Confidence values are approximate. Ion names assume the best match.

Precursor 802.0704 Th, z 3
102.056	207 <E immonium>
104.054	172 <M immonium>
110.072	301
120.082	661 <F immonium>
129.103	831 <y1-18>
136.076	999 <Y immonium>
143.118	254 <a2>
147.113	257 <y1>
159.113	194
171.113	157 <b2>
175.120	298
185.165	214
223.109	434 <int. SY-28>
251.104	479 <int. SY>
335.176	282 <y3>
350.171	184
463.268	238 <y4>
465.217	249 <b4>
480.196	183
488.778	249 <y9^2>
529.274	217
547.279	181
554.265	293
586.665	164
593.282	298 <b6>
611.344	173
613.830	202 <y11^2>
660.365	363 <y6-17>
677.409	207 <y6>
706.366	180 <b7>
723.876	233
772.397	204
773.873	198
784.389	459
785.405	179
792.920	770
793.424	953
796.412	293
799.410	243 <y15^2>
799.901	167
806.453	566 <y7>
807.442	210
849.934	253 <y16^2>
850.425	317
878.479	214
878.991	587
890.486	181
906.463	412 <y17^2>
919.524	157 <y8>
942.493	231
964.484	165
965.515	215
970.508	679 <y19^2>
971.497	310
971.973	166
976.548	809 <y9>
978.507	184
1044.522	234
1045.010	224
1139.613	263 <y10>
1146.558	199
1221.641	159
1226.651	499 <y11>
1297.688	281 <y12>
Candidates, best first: {"IGFM[Oxidation]GALTGNEASYGIETLKGMK": "99%"}
Modified residues: oxidation on M4 | Molecular formula: C105H170N26O34S2 | Calculated monoisotopic mass: 2403.1814 Da | Bond coverage: 15 of 22 | Stretches of unproven order: I1-G2, F3-M4, G5-A6, G9-E11, T18-L19, G21-M22

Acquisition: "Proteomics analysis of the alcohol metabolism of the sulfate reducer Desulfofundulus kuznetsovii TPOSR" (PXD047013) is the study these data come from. The sample under study is from Desulfofundulus sp. TPOSR. Digest: trypsin. The fragmentation method was HCD, and the measurements were made on Orbitrap Exploris 480.